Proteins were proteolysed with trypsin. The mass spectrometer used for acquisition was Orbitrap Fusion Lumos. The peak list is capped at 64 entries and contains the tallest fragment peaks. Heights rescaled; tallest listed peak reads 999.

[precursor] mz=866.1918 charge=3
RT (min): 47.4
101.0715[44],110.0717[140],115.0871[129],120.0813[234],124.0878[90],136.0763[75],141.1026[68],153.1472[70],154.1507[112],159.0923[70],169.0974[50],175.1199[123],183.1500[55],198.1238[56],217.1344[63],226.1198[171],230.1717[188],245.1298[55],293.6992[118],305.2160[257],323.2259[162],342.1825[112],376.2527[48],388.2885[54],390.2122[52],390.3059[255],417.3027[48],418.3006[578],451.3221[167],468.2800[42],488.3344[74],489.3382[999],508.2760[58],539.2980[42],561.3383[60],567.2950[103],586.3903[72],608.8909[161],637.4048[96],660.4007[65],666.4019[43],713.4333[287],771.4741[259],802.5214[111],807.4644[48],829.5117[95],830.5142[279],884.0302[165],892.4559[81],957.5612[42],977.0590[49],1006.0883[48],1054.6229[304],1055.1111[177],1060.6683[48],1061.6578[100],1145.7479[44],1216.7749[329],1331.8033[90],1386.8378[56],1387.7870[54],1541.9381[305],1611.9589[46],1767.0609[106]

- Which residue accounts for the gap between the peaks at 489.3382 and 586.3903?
  Taking the difference yields 97.0521, in agreement with proline (P), residue mass 97.0528.

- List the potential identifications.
  (tmtpro)-IAPPFPQPLDAK(tmtpro)PLLSQR, 99%

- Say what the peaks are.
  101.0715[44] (immonium Q),110.0717[140] (none),115.0871[129] (none),120.0813[234] (immonium F),124.0878[90] (none),136.0763[75] (none),141.1026[68] (internal AP-CO),153.1472[70] (none),154.1507[112] (none),159.0923[70] (none),169.0974[50] (internal AP),175.1199[123] (y1),183.1500[55] (none),198.1238[56] (internal PQ-CO),217.1344[63] (internal PF-CO),226.1198[171] (internal PQ),230.1717[188] (none),245.1298[55] (internal PF),293.6992[118] (none),305.2160[257] (cleaved tag),323.2259[162] (none),342.1825[112] (internal PPF),376.2527[48] (none),388.2885[54] (none),390.2122[52] (y3),390.3059[255] (a1),417.3027[48] (none),418.3006[578] (b1),451.3221[167] (none),468.2800[42] (none),488.3344[74] (none),489.3382[999] (b2),508.2760[58] (none),539.2980[42] (none),561.3383[60] (none),567.2950[103] (internal PPFPQ),586.3903[72] (b3),608.8909[161] (y8++),637.4048[96] (none),660.4007[65] (none),666.4019[43] (y9++),713.4333[287] (y6),771.4741[259] (y11++),802.5214[111] (a5),807.4644[48] (none),829.5117[95] (internal PLDAK(tmtpro)),830.5142[279] (b5),884.0302[165] (y13++),892.4559[81] (none),957.5612[42] (y14++),977.0590[49] (none),1006.0883[48] (y15++),1054.6229[304] (y16++),1055.1111[177] (none),1060.6683[48] (none),1061.6578[100] (none),1145.7479[44] (y7),1216.7749[329] (y8),1331.8033[90] (y9),1386.8378[56] (none),1387.7870[54] (none),1541.9381[305] (y11),1611.9589[46] (none),1767.0609[106] (y13)

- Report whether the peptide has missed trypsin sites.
  No, none.

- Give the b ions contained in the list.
  b1, b2, b3 and b5.